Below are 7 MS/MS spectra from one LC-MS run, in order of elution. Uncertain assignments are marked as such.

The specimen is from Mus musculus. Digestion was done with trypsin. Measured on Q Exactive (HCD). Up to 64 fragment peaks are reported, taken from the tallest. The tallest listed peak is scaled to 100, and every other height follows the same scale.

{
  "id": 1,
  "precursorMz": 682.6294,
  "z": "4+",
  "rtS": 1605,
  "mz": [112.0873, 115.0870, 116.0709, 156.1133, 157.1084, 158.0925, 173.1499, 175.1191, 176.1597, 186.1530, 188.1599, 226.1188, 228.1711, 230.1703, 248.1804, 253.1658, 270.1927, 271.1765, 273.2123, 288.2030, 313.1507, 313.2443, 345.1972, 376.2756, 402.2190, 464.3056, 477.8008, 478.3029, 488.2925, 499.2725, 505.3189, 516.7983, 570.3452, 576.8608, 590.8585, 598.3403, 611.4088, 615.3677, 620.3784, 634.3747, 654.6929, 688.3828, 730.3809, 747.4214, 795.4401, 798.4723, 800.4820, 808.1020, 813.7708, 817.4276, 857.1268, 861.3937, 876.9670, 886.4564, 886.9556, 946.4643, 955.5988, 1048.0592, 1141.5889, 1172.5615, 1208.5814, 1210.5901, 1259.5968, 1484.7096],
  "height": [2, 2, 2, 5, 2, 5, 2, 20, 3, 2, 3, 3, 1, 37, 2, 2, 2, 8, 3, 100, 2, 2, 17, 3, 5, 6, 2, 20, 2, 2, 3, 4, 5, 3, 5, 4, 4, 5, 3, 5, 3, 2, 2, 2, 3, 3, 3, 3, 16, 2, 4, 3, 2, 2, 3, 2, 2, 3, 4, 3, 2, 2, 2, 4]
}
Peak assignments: y2 = 288.2030; intact tag = 230.1703; y1 = 175.1191; b5^2 = 478.3029; b1 = 345.1972; b17^3 = 813.7708; y2-NH3 = 271.1765; internal EK(+229.16)AG = 615.3677; a4 = 570.3452; y1-NH3 = 158.0925; b8^2 = 634.3747; b2 = 402.2190; b7^2 = 590.8585; b4 = 598.3403; internal GPVK(+229.16) = 611.4088; y14^2 13C = 886.9556; internal PQ = 226.1188; b5 = 955.5988; y14^2 = 886.4564; y11^2 = 730.3809; imm R-NH3 = 112.0873; internal PQS = 313.1507; y2-H2O = 270.1927; y7^2 = 488.2925; y1-H2O = 157.1084; b3 = 499.2725; b10^2 = 747.4214
Leading candidate: (+229.16)-DGPVK(+229.16)PQSPEEEK(+229.16)AGSDLR with an M+1 precursor 99%
Molecular formula: C109[13C]12H199N28[15N]3O39 | Matched intensity: 73% | Stretches of unproven order: P6-Q7, P9-E10, K13-D17

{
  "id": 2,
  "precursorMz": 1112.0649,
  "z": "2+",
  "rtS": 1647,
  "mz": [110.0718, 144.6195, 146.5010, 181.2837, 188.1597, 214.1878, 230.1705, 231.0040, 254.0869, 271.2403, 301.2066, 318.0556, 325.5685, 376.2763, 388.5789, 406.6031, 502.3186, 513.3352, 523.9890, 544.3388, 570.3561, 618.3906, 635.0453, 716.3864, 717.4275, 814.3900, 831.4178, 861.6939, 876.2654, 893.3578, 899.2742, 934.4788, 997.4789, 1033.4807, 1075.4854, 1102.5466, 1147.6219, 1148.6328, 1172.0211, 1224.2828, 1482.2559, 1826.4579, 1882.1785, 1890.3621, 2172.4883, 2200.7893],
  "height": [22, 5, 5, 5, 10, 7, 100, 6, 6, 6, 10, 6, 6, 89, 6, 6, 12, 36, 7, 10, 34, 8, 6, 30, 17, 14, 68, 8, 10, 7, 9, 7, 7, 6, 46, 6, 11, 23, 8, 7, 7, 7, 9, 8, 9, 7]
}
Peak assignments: intact tag = 230.1705; y1 = 376.2763; b6 = 831.4178; b8 = 1075.4854; y2 = 513.3352; y3 = 570.3561; b5 = 716.3864; y8 13C = 1148.6328; imm H = 110.0718; y4 = 717.4275; b6-NH3 = 814.3900; y8 = 1147.6219; b1 = 301.2066; b3 = 544.3388; parent-H2O^2 = 1102.5466
Leading candidate: (+229.16)-ASRGDDEDISTEFGHK(+229.16) with an M+1 precursor 99%
Molecular formula: C88[13C]8H150N24[15N]2O34 | Matched intensity: 69% | Stretches of unproven order: S2-R3, G4-D5, E7-D8, I9-E12

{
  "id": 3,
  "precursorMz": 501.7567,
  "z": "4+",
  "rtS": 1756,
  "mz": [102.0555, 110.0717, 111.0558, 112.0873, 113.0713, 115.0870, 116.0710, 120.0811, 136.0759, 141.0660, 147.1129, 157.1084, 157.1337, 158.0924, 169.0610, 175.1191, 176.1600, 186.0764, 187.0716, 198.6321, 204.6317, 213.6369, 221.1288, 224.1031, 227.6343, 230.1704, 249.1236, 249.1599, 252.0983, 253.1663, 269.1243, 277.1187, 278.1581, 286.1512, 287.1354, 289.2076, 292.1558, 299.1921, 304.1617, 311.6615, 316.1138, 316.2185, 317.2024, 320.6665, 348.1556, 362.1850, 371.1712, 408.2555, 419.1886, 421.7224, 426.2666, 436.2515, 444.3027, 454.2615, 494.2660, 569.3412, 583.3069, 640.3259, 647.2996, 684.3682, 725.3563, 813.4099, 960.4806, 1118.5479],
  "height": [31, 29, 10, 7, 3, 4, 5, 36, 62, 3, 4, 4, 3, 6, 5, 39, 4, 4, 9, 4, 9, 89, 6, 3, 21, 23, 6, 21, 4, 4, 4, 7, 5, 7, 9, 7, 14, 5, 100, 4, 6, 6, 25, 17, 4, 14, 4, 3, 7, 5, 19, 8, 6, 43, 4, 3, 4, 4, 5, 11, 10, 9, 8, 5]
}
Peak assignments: y2 = 304.1617; b2 = 454.2615; y1 = 175.1191; imm F = 120.0811; imm E = 102.0555; imm H = 110.0717; b1 = 317.2024; intact tag = 230.1704; b2^2 = 227.6343; a2 = 426.2666; b4^2 = 320.6665; b5-H2O^2 = 362.1850; b3^2 = 292.1558; internal EG = 187.0716; y2-NH3 = 287.1354; b2-H2O = 436.2515; y3 = 419.1886; internal FE = 277.1187; imm R-NH3 = 112.0873; y2-H2O = 286.1512; a1 = 289.2076; internal TF-CO = 221.1288; internal TF = 249.1236; y1-NH3 = 158.0924; y5 = 647.2996; internal EG-H2O = 169.0610; y1-H2O = 157.1084; y8^2 = 494.2660; b4 = 640.3259; b3 = 583.3069; internal FEA = 348.1556; b4-H2O^2 = 311.6615
Leading candidate: (+229.16)-SHEGTFEAIRLDDER 99%
Molecular formula: C82[13C]4H135N24[15N]O30 | Mass error: +3.3 ppm | Matched intensity: 61% | Termini: one end was not made by the enzyme | Stretches of unproven order: T5-E7, A8-R10, L11-D12

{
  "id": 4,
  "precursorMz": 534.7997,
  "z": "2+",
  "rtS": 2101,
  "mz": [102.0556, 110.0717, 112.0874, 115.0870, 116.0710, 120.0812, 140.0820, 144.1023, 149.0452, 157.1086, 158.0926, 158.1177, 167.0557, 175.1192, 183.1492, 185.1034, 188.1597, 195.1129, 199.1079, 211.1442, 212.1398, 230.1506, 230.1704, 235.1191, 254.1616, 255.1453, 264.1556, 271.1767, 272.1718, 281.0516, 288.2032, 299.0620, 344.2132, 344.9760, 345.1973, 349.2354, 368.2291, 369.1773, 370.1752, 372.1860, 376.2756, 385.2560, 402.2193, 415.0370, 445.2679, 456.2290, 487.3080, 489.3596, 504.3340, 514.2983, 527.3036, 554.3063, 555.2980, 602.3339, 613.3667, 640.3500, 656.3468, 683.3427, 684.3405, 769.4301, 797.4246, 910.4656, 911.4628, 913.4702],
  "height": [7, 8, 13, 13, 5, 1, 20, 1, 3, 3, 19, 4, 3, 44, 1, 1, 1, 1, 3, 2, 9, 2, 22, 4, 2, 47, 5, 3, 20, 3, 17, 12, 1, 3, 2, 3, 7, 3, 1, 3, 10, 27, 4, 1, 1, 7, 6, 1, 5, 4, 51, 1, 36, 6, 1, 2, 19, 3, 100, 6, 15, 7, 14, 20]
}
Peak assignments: b4 = 684.3405; a3 = 527.3036; y2-NH3 = 255.1453; y1 = 175.1192; b3 = 555.2980; y3 = 385.2560; intact tag = 230.1704; y2 = 272.1718; y1-NH3 = 158.0926; a4 = 656.3468; b5 = 797.4246; imm R-NH3 = 112.0874; b2 = 456.2290; imm E = 102.0556; y3-NH3 = 368.2291; a5 = 769.4301; y4 = 514.2983; y1-H2O = 157.1086; internal LP = 211.1442; b1 = 345.1973; y2-H2O = 254.1616; internal LP-CO = 183.1492; y5 = 613.3667
Leading candidate: (+229.16)-DE(-18.01)VELPR 60%; else (+229.16)-D(-18.01)EVELPR 30%

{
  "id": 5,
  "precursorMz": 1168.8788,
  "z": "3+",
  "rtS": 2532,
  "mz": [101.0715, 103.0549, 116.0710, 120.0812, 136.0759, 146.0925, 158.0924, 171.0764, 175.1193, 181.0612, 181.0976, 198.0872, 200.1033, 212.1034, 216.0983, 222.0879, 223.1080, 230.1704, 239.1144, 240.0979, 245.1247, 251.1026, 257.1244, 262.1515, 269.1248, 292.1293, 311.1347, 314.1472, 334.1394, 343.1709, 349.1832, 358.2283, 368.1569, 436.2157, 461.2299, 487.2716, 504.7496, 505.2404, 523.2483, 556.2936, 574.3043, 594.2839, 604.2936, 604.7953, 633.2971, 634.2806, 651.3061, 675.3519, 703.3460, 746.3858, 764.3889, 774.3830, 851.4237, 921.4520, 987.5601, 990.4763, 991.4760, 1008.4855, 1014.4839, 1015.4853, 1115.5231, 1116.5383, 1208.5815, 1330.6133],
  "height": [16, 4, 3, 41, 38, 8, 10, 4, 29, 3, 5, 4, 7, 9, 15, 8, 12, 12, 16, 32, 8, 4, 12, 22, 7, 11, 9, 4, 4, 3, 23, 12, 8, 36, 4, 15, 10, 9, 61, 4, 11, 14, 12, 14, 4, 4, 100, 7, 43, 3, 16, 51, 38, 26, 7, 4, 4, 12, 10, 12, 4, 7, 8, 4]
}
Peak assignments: y7 = 651.3061; y5 = 523.2483; b5 = 774.3830; b4 = 703.3460; imm F = 120.0812; imm Y = 136.0759; y9 = 851.4237; y4 = 436.2157; y1 = 175.1193; b6 = 921.4520; y3 = 349.1832; y2 = 262.1515; imm Q = 101.0715; y8 = 764.3889; internal SQ = 216.0983; b2 = 487.2716; y6 = 594.2839; b7 = 1008.4855; intact tag = 230.1704; b1 = 358.2283; y10 13C = 1015.4853; internal QQ = 257.1244; internal SY-CO = 223.1080; b3 = 574.3043; internal YQ = 292.1293; y1-NH3 = 158.0924; y10 = 1014.4839; y5-H2O = 505.2404; y2-NH3 = 245.1247; internal QA = 200.1033; a4 = 675.3519; internal SY = 251.1026; y7-NH3 = 634.2806; b7-H2O 13C = 991.4760; y7-H2O = 633.2971; y11 = 1115.5231; internal SQ-H2O = 198.0872; b7-H2O = 990.4763; b3-H2O = 556.2936; y13 = 1330.6133; y8-H2O = 746.3858
Leading candidate: (+229.16)-QESEAFSQASATSYQQQASQTYSLGASSSSR with an M+3 precursor 30%; else (+229.16)-QESEAFSQASATSYQ(+0.98)QQASQTYSLGASSSSR with an M+2 precursor 20%; else (+229.16)-QESEAFSQASATSYQQ(+0.98)QASQTYSLGASSSSR with an M+2 precursor 20%; else (+229.16)-QESEAFSQASATSYQQQ(+0.98)ASQTYSLGASSSSR with an M+2 precursor 15%

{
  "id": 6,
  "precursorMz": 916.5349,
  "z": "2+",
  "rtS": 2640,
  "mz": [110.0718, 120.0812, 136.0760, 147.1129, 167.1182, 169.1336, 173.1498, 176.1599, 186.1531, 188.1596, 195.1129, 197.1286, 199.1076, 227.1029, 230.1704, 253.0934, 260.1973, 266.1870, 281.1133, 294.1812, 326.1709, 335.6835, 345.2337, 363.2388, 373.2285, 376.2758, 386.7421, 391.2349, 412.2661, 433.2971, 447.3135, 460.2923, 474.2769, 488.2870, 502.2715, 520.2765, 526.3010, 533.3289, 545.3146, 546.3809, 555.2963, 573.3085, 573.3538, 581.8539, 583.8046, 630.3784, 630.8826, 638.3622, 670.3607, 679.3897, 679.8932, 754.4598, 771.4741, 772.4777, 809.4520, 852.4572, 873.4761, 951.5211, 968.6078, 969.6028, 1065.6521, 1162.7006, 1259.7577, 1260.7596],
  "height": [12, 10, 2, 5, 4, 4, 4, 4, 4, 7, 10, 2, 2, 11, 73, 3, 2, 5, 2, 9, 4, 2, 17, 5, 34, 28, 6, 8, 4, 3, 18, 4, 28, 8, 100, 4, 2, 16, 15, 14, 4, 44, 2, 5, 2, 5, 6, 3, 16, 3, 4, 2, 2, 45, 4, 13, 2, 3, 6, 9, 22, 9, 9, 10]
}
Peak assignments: b2 = 502.2715; intact tag = 230.1704; y5 = 772.4777; b3 = 573.3085; b1 = 373.2285; y1 = 376.2758; a2 = 474.2769; y8 = 1065.6521; y2 = 447.3135; a1 = 345.2337; y8^2 = 533.3289; b4 = 670.3607; a3 = 545.3146; y3 = 546.3809; internal PE = 227.1029; y10 13C = 1260.7596; internal PP = 195.1129; y10 = 1259.7577; y9 = 1162.7006; internal PPV = 294.1812; internal PPPPV = 488.2870; internal PPPV = 391.2349; y10^2 13C = 630.8826; y10^2 = 630.3784; y9^2 = 581.8539; internal PPVPE = 520.2765; internal PV-CO = 169.1336; internal VPE = 326.1709; internal PP-CO = 167.1182; b3-H2O = 555.2963; internal PV = 197.1286; y5-H2O = 754.4598; internal PE-CO = 199.1076
Leading candidate: (+229.16)-E(+14.02)EAPPPPVPEVAK(+229.16) 90%
Molecular formula: C79[13C]8H140N16[15N]2O24 | Mass error: +3.0 ppm | Matched intensity: 81% | Stretches of unproven order: P6-V8, P9-E10

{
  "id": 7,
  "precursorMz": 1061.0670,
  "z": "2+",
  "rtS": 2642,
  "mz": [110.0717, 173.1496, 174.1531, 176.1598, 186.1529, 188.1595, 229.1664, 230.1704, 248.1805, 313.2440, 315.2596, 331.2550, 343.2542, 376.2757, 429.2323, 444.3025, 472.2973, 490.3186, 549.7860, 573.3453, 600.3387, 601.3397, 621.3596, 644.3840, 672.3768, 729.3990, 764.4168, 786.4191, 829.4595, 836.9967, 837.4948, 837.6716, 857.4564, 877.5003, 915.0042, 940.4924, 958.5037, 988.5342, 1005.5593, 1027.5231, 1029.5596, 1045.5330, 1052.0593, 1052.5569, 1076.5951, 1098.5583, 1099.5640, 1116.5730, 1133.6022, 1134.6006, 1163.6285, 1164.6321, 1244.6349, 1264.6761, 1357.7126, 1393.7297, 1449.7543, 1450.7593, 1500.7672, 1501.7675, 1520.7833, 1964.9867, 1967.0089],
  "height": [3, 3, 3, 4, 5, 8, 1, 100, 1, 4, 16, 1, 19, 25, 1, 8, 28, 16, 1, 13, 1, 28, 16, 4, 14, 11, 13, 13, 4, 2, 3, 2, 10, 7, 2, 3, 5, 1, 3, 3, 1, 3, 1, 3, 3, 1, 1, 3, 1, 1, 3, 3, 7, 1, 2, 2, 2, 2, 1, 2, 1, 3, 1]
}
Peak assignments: intact tag = 230.1704; b2 = 472.2973; b3 = 601.3397; y1 = 376.2757; b1 = 343.2542; y2 = 490.3186; a1 = 315.2596; y3 = 621.3596; b4 = 672.3768; y4 = 764.4168; b6 = 786.4191; a3 = 573.3453; b5 = 729.3990; b7 = 857.4564; a2 = 444.3025; y5 = 877.5003; b11 = 1244.6349; b8 = 958.5037; a7 = 829.4595; a4 = 644.3840; b9 = 1045.5330; y6 = 1005.5593; b9-H2O = 1027.5231; parent-NH3^2 = 1052.5569; y7 = 1076.5951; y8 13C = 1164.6321; b8-H2O = 940.4924; y8 = 1163.6285; b10 = 1116.5730; y12 13C = 1450.7593; b12 = 1357.7126; y12 = 1449.7543; parent-H2O^2 = 1052.0593; y6-NH3 = 988.5342; b10-H2O 13C = 1099.5640; b10-H2O = 1098.5583; y9 = 1264.6761; b13 = 1500.7672; y13 = 1520.7833
Leading candidate: (+229.16)-LEEAGGATSAQIE(+14.02)MNK(+229.16) 90%
Molecular formula: C84[13C]8H155N21[15N]2O31S | Mass error: +0.3 ppm | Matched intensity: 87% | Stretches of unproven order: none